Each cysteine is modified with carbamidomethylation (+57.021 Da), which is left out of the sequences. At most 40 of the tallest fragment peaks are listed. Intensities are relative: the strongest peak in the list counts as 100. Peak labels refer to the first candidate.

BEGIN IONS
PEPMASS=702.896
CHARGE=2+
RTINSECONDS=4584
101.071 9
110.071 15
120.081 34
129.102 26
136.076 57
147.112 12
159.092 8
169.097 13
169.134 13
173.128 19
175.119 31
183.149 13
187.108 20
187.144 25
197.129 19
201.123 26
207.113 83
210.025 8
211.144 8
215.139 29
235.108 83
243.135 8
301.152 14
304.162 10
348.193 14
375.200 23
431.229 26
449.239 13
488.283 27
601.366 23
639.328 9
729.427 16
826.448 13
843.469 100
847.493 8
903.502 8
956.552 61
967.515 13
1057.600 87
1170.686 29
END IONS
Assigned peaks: {"y1": 175.119, "y2": 304.162, "y3": 375.200, "y4": 488.283, "y5": 601.366, "y6": 729.427, "y7": 843.469, "y8": 956.552, "y9": 1057.600, "y10": 1170.686, "b2": 235.108, "b3": 348.193, "b4": 449.239, "y7-NH3": 826.448, "b4-H2O": 431.229, "a2": 207.113, "int(LT-CO)": 187.144, "int(LT-H2O)": 197.129, "int(LT)": 215.139, "imm. Q": 101.071, "imm. Y": 136.076}
Candidate: AYLTINQLLAER [almost certain, 99%]
Modifications: none
Chemical formula: C63H105N17O19
Calculated mass: 1403.7773 Da
Backbone bonds with an ion: 10 of 11
Protein: Inter-alpha-trypsin inhibitor heavy chain H2 (ITIH2, P19823)
Protein positions: 585-596
Protein's organism: Homo sapiens
Observed mass: 1403.777 Da

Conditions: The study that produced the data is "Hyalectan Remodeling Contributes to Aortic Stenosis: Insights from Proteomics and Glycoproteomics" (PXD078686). Taxon: Homo sapiens. Sample conditions: material: aortic valve leaflet; extract: 4 M guanidine hydrochloride extract (core matrisome), deglycosylated. Proteolysis was carried out with trypsin. Recorded with HCD fragmentation (instrument: Q Exactive HF).